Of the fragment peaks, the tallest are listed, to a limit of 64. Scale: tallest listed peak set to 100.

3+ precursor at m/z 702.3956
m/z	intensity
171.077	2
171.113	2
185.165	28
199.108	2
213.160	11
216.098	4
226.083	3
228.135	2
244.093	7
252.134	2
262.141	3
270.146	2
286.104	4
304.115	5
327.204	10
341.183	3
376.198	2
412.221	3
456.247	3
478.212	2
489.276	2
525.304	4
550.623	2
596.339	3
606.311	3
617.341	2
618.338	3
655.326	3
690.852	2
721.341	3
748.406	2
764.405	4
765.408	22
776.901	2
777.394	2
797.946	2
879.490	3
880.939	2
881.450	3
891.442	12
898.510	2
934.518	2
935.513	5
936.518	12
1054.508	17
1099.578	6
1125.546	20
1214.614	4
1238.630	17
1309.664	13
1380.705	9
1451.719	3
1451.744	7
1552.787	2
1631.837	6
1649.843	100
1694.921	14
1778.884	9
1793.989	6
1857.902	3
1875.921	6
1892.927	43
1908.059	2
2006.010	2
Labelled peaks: 1694.921 y15, 1793.989 y16, 376.198 y3, 199.108 b2, 171.113 a2
Candidate: TPLVTVSDLQHVTLKPNSR - 60%

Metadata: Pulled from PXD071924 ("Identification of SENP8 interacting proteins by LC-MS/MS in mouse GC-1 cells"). The sample was taken from Mus musculus. Conditions of this sample: strain: GC-1 spermatogonial cell line; material: cell lysate; genotype: Flag-SENP8 overexpression; extract: anti-Flag immunoprecipitation, in-gel digest. The digest was prepared with trypsin. These spectra were measured on Orbitrap Fusion Lumos. Note that fragments of known charge are reported as if singly charged.